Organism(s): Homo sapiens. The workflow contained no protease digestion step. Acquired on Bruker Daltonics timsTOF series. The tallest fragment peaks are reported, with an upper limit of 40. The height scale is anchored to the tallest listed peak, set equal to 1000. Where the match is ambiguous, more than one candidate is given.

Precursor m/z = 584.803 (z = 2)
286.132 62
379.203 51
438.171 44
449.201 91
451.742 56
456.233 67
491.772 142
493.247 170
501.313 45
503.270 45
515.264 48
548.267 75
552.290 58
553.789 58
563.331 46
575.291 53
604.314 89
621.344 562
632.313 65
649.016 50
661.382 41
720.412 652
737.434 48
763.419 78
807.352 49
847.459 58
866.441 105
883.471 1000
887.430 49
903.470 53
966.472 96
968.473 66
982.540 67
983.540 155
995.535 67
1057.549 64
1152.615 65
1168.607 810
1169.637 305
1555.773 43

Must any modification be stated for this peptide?
Nope.

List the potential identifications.
DAVYVKNFGR (firm)

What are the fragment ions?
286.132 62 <b3>
379.203 51 <y3>
438.171 44 <unknown>
449.201 91 <b4>
451.742 56 <unknown>
456.233 67 <unknown>
491.772 142 <y8++>
493.247 170 <y4>
501.313 45 <unknown>
503.270 45 <unknown>
515.264 48 <unknown>
548.267 75 <b5>
552.290 58 <unknown>
553.789 58 <unknown>
563.331 46 <unknown>
575.291 53 <unknown>
604.314 89 <y5-NH3>
621.344 562 <y5>
632.313 65 <unknown>
649.016 50 <unknown>
661.382 41 <unknown>
720.412 652 <y6>
737.434 48 <unknown>
763.419 78 <unknown>
807.352 49 <unknown>
847.459 58 <unknown>
866.441 105 <y7-NH3>
883.471 1000 <y7>
887.430 49 <unknown>
903.470 53 <unknown>
966.472 96 <unknown>
968.473 66 <unknown>
982.540 67 <y8>
983.540 155 <unknown>
995.535 67 <unknown>
1057.549 64 <unknown>
1152.615 65 <unknown>
1168.607 810 <precursor>
1169.637 305 <unknown>
1555.773 43 <unknown>

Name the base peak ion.
That peak, m/z 883.471, is y7: the last 7 residues (YVKNFGR), charge 1+.

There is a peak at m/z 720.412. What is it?
It is y6 at m/z 720.412: the last 6 residues (VKNFGR), charge 1+.

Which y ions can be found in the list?
y3, y4, y5, y6, y7 and y8.

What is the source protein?
Acetyl-coenzyme A transporter 1 (SLC33A1, O00400), residues 130 to 139.